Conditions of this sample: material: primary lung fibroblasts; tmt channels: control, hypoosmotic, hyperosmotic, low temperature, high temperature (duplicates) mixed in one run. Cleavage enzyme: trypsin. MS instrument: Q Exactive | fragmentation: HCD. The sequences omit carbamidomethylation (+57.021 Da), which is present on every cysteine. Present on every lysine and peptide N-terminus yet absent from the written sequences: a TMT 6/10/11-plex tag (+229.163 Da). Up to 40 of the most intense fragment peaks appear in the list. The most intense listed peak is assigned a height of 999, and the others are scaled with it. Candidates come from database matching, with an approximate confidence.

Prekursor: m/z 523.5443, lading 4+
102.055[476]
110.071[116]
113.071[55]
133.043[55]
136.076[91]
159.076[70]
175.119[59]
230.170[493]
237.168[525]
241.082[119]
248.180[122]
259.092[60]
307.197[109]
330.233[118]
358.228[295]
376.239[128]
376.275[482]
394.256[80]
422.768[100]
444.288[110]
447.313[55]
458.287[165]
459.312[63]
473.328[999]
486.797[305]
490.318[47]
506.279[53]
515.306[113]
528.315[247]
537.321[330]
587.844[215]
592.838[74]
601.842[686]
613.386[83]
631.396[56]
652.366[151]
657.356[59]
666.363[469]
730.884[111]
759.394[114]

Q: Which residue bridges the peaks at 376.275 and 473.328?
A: Gap 97.053: proline (P), residue mass 97.053.

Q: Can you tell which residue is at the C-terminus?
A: Lysine, written K.

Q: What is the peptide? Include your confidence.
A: KAEGAGTEEEGTPK - very high

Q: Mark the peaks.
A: Imm-E (102.055) | int GT (159.076) | cleaved tag (230.170) | y(2) 2+ (237.168) | int EE-H2O (241.082) | int EE (259.092) | y(4)-H2O 2+ (307.197) | y(1) (376.275) | b(3) 2+ (394.256) | b(4) 2+ (422.768) | b(5) 2+ (458.287) | y(2) (473.328) | b(6) 2+ (486.797) | b(7)-H2O 2+ (528.315) | b(7) 2+ (537.321) | b(8)-H2O 2+ (592.838) | b(8) 2+ (601.842) | y(4)-H2O (613.386) | y(4) (631.396) | b(9)-H2O 2+ (657.356) | b(9) 2+ (666.363) | b(10) 2+ (730.884) | b(11) 2+ (759.394)

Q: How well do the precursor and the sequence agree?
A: Error in ppm: +0.8 (calculated m/z 523.5439).

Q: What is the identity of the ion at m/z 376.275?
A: It is y(1) at m/z 376.275: the last residue (K), charge 1+.

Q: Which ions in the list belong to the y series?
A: y1, y2 and y4.